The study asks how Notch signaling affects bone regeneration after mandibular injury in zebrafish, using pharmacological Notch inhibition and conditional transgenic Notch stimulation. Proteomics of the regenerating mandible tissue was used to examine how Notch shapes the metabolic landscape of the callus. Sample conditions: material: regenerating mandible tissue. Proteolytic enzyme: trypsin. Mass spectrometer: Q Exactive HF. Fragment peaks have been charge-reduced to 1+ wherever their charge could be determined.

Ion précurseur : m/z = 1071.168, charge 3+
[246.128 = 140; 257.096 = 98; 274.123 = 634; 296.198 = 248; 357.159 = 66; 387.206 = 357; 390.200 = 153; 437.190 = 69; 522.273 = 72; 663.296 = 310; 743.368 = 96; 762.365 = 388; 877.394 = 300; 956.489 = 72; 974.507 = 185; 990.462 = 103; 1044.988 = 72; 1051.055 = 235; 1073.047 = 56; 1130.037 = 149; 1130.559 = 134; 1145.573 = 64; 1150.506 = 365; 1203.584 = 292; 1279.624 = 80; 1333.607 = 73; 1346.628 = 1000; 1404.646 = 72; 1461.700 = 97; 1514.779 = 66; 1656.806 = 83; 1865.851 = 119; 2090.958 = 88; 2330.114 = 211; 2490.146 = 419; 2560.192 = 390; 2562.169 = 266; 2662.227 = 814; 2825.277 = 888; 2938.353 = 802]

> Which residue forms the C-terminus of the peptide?
K, lysine.

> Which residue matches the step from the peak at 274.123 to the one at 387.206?
Gap 113.083: leucine or isoleucine (L/I), residue mass 113.084.

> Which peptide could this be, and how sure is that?
LC(cam)LYTAC(cam)AGIRPESC(cam)LPVC(cam)IDVGTDNEK
Probability correct: 99%

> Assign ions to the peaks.
390.20 y3 +NEK; 663.30 y6 +GTD; 762.37 y7 +V; 877.39 y8 +D; 1150.51 y10 +C(cam)I; 1346.63 y12 +PV; 1044.99 y18^2; 1130.04 y20^2 +GI; 2330.11 y21 +A; 2490.15 y22 +C(cam); 2662.23 y24 +TA; 2825.28 y25 +Y; 2938.35 y26 +L; 274.12 b2 +LC(cam); 387.21 b3 +L; 1279.62 b11; 1404.65 y25-NH3^2; 246.13 a2; 357.16 internal PVC(cam)

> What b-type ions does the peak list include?
b2, b3 and b11.

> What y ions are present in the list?
y3, y6, y7, y8, y10, y12, y18, y20, y21, y22, y24, y25 and y26.

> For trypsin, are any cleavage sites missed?
Zero.